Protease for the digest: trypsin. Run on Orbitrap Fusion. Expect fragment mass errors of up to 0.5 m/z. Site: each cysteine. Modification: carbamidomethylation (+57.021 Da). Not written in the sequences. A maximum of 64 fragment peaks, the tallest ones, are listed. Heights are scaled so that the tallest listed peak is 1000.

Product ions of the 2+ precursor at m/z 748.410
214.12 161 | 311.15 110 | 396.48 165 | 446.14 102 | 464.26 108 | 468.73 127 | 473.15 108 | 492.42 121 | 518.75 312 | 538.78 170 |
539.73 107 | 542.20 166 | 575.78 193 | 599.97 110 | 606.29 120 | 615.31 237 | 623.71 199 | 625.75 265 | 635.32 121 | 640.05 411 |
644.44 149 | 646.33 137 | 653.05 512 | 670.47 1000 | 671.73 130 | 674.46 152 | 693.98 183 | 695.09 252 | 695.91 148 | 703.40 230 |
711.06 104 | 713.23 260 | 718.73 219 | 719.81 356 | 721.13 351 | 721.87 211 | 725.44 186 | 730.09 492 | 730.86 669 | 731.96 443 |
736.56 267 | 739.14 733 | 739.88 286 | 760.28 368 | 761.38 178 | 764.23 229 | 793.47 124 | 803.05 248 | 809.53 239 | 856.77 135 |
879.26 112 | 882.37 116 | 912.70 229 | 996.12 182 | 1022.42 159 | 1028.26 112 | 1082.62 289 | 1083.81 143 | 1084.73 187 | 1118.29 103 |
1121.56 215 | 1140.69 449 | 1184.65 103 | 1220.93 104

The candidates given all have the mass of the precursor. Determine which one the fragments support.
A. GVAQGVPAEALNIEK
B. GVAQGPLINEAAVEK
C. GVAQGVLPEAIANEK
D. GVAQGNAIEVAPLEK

The answer is B, GVAQGPLINEAAVEK. The counts of b and y ions that match are 9 for A, 13 for B, 9 for C and 8 for D.

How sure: 99%
Interpreted peaks: y4 (446.14); b6-H2O (492.42); b7-NH3 (606.29); y6 (646.33); y13^2 (670.47); y14^2 (719.81); b8 (736.56); precursor-H2O^2 (739.14); y7 (760.28); y7 M+1 (761.38); b12 (1121.56); y11 (1140.69)